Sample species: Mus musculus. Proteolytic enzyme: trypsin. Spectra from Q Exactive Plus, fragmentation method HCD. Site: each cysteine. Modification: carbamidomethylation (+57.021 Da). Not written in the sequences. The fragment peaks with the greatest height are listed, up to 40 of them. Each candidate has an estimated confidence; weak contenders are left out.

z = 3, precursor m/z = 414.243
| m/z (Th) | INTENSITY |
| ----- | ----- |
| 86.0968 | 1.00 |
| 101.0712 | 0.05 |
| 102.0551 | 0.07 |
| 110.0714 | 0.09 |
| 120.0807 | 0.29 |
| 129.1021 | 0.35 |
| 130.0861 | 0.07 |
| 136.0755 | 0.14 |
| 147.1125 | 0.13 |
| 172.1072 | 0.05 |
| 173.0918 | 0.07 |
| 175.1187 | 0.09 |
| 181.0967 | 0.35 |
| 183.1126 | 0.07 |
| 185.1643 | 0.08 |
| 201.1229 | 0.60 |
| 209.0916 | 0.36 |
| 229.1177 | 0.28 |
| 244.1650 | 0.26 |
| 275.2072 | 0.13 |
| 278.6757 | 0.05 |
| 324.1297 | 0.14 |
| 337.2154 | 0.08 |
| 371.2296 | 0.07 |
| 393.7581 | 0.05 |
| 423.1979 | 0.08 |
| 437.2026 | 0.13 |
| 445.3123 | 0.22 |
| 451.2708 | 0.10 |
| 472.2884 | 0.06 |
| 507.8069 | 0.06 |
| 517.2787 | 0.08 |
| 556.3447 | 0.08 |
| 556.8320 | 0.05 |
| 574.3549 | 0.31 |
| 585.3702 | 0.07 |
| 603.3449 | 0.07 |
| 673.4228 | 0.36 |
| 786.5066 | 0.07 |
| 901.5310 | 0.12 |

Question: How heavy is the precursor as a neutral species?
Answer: Taking the proton mass 1.00728 off the m/z and then multiplying by 3 gives 1239.707 Da.

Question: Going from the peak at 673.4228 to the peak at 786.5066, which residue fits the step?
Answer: It works out to 113.0838, which fits leucine or isoleucine (L/I) (residue mass 113.0841).

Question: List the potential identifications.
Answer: EPIDIVEGIKK (prob. 99%)

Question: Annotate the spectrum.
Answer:
m/z 86.10: immonium L/I
m/z 102.06: a1
m/z 129.10: y1-H2O
m/z 130.09: y1-NH3
m/z 147.11: y1
m/z 201.12: internal ID-CO
m/z 209.09: b2-H2O
m/z 229.12: internal ID
m/z 275.21: y2
m/z 278.68: y5-H2O++
m/z 337.22: y6++
m/z 371.23: y10+++
m/z 393.76: y7++
m/z 437.20: b4-H2O
m/z 445.31: y4
m/z 451.27: y8++
m/z 507.81: y9++
m/z 574.35: y5
m/z 673.42: y6
m/z 786.51: y7
m/z 901.53: y8